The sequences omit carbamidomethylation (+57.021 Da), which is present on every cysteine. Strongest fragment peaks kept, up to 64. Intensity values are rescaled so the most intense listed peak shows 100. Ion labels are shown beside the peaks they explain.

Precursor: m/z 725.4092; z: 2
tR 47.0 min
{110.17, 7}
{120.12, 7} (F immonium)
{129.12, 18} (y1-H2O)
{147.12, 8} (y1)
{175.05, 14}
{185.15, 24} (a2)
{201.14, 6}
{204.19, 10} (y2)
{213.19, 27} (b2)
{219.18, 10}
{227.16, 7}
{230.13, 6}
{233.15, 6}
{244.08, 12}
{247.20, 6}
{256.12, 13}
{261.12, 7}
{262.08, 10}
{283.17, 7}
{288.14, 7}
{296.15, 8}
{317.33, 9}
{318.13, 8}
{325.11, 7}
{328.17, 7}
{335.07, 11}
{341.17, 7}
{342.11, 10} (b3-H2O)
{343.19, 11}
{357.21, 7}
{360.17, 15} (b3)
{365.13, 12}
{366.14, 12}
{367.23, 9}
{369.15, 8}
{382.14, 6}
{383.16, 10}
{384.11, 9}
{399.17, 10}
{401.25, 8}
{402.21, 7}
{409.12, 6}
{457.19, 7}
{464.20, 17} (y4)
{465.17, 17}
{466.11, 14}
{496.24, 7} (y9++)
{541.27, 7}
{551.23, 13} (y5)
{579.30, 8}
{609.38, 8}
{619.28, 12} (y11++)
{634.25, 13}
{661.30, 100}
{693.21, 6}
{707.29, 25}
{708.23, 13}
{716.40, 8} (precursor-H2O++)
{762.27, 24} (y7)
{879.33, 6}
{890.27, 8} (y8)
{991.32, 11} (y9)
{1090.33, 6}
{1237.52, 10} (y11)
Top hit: IVFVTKPNSPYGK, high
Elemental formula: C69H108N16O18
Calculated mass: 1448.8028 Da
Precursor mass error: +0.8 ppm
Intensity explained: 31%
From protein: Putative GNAT family acetyltransferase (SPN3US_0095, G5DEI8)
Protein positions: 3-15
Precursor neutral mass: 1448.804 Da
Stretches of unproven order: I1-V2, P7-N8, P10-Y11

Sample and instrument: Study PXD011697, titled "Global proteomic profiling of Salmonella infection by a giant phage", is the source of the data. Organism(s): Salmonella phage SPN3US. Experimental condition: material: cells; medium: M9CA medium with glucose. Digest: trypsin. Spectra were acquired on Orbitrap Fusion Lumos. The fragment scans are low resolution (about ±0.5 m/z).